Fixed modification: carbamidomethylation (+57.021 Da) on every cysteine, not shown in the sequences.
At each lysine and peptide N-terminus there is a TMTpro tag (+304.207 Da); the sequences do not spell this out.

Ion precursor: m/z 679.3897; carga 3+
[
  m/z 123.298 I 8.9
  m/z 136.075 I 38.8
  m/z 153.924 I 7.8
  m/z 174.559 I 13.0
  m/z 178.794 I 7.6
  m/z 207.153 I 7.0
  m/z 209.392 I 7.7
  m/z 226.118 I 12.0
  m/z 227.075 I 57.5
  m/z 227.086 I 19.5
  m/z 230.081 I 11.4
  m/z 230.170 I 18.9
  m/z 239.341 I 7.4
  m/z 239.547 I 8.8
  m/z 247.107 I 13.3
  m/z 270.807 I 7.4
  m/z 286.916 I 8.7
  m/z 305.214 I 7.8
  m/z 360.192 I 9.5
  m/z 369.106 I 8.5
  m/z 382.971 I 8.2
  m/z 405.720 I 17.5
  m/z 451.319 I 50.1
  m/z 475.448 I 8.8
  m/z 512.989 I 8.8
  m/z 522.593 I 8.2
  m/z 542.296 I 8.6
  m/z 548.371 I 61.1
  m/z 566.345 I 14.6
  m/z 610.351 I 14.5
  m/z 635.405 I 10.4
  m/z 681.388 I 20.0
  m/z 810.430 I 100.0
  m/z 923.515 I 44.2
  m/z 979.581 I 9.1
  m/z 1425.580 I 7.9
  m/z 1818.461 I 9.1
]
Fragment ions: y1 +K (451.319); y2 +P (548.371); y3 +S (635.405); b3 +SAF (610.351); b4 +A (681.388); b5 +E (810.430); b6 +L (923.515); imm. Y (136.075); whole tag (305.214)
Match: SAFAELYTLTSPK, probability 0.99
Mods: only the fixed ones | Precursor error: -0.7 ppm | Bonds covered: 7 of 12 | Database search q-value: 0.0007 | Residues the ladder does not order: S1-F3, Y7-T10

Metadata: Cleaved with trypsin. Analysis was carried out on Orbitrap Exploris 480. Where isotope peaks gave a fragment's charge, it was converted to its singly charged m/z.